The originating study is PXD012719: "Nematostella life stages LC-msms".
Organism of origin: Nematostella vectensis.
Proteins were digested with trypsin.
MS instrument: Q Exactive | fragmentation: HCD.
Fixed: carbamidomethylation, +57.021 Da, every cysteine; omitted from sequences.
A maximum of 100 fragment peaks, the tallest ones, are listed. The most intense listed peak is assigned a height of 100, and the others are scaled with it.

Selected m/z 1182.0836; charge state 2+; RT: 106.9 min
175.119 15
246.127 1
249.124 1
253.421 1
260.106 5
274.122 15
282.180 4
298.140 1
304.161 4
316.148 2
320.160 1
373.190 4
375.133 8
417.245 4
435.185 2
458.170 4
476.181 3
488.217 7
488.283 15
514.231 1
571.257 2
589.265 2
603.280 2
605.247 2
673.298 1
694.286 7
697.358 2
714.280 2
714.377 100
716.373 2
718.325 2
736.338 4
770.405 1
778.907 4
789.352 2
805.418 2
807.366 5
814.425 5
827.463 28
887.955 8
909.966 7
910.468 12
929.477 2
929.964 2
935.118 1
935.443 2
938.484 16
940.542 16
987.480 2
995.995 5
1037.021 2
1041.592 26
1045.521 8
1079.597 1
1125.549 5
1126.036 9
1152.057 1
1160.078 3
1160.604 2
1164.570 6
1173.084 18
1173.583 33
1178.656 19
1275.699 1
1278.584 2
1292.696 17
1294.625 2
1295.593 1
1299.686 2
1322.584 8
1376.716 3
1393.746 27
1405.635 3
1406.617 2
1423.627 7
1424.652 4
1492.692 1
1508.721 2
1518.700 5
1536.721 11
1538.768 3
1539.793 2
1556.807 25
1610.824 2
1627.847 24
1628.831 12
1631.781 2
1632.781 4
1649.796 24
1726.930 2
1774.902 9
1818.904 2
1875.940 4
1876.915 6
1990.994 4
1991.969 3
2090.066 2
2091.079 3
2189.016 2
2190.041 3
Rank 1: ICVDTFAYTNHTLLPEALER [99%]
Formula: C105H163N27O33S; Theoretical neutral mass: 2362.1627 Da; Explained intensity: 83%; Species: Nematostella vectensis
Peak annotations: 175.119 y1, 304.161 y2, 417.245 y3, 488.283 y4, 714.377 y6, 827.463 y7, 940.542 y8, 1041.592 y9, 1178.656 y10, 1292.696 y11, 1393.746 y12, 1556.807 y13, 778.907 y13^2, 1627.847 y14, 814.425 y14^2, 1774.902 y15, 887.955 y15^2, 1875.940 y16, 938.484 y16^2, 1990.994 y17, 995.995 y17^2, 2090.066 y18, 1045.521 y18^2, 1125.549 y19^2, 274.122 b2, 373.190 b3, 488.217 b4, 589.265 b5, 736.338 b6, 807.366 b7, 1322.584 b11, 1423.627 b12, 1536.721 b13, 1649.796 b14, 697.358 y6-NH3, 1376.716 y12-NH3, 1539.793 y13-NH3, 1610.824 y14-NH3, 805.418 y14-H2O^2, 929.477 y16-H2O^2, 929.964 y16-NH3^2, 987.480 y17-NH3^2, 1037.021 y18-NH3^2, 571.257 b5-H2O, 718.325 b6-H2O, 789.352 b7-H2O, 1405.635 b12-H2O, 1406.617 b12-NH3, 1518.700 b13-H2O, 1631.781 b14-H2O, 1632.781 b14-NH3, 246.127 a2, 1508.721 a13, 1173.084 prec-H2O^2, 1173.583 prec-NH3^2, 249.124 int TF, 260.106 int CV, 298.140 int PEA, 316.148 int VDT, 320.160 int TFA, 375.133 int CVD, 435.185 int DTFA, 476.181 int CVDT, 2091.079 y18 isotope